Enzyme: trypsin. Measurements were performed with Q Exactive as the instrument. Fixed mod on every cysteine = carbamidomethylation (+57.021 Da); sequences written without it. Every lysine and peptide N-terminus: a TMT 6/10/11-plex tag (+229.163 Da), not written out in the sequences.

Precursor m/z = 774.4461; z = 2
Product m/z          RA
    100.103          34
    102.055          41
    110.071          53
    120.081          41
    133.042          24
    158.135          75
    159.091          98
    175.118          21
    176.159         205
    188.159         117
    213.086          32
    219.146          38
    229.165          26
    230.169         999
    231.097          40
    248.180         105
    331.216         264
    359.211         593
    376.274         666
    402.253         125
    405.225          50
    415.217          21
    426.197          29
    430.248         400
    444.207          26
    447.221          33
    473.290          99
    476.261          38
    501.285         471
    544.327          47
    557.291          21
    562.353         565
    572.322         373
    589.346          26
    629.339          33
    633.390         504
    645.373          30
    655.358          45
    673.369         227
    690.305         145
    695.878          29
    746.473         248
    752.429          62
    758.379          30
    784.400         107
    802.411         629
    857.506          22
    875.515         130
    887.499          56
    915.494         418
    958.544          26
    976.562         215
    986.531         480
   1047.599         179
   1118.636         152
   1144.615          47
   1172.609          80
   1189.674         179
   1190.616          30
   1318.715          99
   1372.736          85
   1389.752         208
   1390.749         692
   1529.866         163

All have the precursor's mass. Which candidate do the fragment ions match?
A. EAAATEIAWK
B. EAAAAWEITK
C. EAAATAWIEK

Answer: A, EAAATEIAWK.

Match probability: 0.99
Annotation: immonium E 102.055, immonium W 159.091, int. TE-H2O 213.086, tag ion 230.169, int. TE 231.097, a1 331.216, b1 359.211, y1 376.274, a2 402.253, int. ATEI 415.217, b2 430.248, a3 473.290, b3 501.285, a4 544.327, y2 562.353, b4 572.322, y3 633.390, a5 645.373, b5-H2O 655.358, b5 673.369, y4 746.473, b6-H2O 784.400, b6 802.411, y5-H2O 857.506, y5 875.515, a7 887.499, b7 915.494, y6-H2O 958.544, y6 976.562, b8 986.531, y7 1047.599, y8 1118.636, a9 1144.615, b9 1172.609, y9 1189.674